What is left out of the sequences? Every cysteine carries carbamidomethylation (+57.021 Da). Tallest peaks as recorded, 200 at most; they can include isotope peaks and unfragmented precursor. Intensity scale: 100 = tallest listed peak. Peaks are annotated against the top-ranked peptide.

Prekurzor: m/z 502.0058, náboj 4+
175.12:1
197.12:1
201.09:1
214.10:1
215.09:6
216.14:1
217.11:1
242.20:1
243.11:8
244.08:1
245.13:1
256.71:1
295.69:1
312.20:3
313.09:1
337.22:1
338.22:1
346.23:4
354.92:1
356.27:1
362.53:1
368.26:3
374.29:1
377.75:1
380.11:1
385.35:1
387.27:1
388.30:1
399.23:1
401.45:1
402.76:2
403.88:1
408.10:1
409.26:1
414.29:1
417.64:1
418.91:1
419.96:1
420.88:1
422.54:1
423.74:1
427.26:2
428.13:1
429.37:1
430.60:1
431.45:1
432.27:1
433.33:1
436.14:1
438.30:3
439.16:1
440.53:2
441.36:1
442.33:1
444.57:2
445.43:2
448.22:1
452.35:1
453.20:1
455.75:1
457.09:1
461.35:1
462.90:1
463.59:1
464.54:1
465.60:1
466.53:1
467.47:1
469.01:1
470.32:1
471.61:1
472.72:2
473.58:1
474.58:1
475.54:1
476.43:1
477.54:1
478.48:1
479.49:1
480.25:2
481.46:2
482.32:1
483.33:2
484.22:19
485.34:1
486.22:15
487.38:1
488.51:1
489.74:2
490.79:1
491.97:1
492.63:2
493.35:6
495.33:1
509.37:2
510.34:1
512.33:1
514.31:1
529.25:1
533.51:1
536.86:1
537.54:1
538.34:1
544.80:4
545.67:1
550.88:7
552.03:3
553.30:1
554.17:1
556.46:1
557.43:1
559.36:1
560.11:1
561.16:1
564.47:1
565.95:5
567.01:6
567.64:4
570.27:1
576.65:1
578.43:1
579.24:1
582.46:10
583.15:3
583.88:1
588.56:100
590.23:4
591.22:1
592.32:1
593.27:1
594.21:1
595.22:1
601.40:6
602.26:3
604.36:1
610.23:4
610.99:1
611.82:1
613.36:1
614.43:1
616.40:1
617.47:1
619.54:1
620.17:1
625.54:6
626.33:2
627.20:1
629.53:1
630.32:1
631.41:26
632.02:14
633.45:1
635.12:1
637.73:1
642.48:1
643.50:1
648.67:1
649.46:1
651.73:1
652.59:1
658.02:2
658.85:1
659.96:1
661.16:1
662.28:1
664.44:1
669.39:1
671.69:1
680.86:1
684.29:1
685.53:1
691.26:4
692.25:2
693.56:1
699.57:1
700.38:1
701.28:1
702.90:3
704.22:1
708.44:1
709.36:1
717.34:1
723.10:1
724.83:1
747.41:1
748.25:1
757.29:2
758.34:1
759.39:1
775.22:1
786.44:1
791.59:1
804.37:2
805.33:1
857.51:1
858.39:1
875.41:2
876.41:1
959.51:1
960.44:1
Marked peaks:
ion	m/z
y2+	312.20
y3+	427.26
y4+	590.23
y5+	691.26
y5++	346.23
y6+	804.37
y6++	402.76
y7++	438.30
y14+++	588.56
y15+++	631.41
b2+	243.11
b9++	565.95
b10++	601.40
y14-H2O+++	582.46
a2+	215.09
a4+	484.22
y8-NH3++ or y8-H2O++	486.22
y3+ isotope	428.13
y4+ isotope	591.22
y5+ isotope	692.25
y6+ isotope	805.33
Best candidate: IEIRPM[Oxidation]M[Oxidation]NIALTYDHR
Match probability: 0.99
Not ruled out: none close
Modifications: oxidation on M6 and oxidation on M7; Molecular formula: C86H141N25O26S2; Explained intensity: 56%; Cleavages seen: 8 of 15; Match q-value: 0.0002; Organism: Chlamydomonas reinhardtii

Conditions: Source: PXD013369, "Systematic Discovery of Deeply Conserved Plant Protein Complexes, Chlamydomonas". Sample species: Chlamydomonas reinhardtii. Conditions of this sample: run type: fraction series; strain: UTEX 2337 (cell wall-less); material: whole cells; extract: nuclear extract (CelLytic PN kit); method: size exclusion fractionation (BioSep-SEC-s4000), Orbitrap Fusion; fraction: 14. Proteolysis: trypsin. Low-resolution MS/MS; allow 0.5 m/z on fragment masses.